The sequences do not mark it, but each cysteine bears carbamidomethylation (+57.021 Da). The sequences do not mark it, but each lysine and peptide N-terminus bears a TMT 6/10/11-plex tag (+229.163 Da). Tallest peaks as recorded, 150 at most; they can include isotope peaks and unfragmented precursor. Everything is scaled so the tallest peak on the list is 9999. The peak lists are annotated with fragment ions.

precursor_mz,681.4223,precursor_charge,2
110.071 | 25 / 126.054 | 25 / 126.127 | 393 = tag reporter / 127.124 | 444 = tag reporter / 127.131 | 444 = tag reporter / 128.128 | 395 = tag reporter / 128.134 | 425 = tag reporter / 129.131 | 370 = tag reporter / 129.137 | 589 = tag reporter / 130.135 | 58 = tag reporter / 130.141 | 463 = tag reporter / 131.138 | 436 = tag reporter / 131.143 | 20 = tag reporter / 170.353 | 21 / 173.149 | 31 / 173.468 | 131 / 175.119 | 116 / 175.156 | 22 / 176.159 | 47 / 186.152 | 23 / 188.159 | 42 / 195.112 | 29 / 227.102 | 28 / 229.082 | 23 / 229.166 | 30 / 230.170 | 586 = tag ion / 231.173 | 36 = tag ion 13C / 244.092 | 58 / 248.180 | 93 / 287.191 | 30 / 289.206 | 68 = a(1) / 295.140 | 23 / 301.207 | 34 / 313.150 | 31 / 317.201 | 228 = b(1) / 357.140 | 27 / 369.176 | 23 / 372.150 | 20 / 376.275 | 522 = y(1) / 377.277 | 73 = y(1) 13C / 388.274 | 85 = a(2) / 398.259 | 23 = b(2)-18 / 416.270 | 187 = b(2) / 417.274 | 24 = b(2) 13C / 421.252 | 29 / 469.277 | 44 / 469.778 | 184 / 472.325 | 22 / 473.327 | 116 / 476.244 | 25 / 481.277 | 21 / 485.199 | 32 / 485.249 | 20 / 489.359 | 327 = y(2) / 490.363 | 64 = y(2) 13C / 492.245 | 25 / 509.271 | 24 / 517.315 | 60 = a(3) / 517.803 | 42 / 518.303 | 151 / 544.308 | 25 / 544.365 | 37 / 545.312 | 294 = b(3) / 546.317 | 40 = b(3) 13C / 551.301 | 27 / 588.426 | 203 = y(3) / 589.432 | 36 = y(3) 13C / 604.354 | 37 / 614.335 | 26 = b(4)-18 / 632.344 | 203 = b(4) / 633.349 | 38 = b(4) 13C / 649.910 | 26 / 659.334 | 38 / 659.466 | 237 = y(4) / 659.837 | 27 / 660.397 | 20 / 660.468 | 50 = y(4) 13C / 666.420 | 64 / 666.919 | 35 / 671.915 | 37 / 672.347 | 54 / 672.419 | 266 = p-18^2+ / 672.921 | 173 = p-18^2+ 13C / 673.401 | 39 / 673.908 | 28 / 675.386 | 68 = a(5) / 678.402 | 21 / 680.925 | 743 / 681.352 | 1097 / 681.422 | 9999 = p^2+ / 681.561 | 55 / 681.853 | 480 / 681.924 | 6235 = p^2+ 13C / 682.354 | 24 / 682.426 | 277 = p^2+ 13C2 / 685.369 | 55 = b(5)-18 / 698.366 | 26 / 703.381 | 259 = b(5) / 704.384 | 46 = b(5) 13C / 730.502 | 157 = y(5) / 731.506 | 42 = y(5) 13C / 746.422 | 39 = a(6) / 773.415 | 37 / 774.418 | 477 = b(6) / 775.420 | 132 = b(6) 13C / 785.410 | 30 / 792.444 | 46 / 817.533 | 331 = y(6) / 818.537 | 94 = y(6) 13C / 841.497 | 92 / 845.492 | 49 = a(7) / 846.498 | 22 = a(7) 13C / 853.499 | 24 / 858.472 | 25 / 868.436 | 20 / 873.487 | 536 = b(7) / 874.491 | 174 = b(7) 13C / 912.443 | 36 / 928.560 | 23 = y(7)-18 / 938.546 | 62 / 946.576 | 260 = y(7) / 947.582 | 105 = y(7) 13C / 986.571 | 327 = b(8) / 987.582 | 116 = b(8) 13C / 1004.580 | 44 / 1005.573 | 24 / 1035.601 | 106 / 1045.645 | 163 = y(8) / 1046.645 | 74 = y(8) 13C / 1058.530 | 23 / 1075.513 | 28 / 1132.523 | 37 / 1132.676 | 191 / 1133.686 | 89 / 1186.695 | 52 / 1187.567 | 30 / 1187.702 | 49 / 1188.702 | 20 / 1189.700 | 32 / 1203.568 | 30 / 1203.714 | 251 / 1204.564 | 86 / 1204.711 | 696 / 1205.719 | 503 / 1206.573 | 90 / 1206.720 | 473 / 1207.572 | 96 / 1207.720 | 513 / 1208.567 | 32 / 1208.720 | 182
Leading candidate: SVESAAVIK (confidence 99%)
Formula: C55[13C]8H110N12[15N]2O18 | Error: -2.3 ppm | Explained intensity: 76% | Cleavages seen: 8 of 8 | Observed mass: 1360.830 Da | Residues whose order the peaks leave open: none

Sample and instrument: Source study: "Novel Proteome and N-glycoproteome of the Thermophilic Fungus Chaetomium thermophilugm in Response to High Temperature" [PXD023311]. Organism(s): Thermochaetoides thermophila. Proteins were cut into peptides with trypsin. Instrument: Q Exactive Plus, HCD.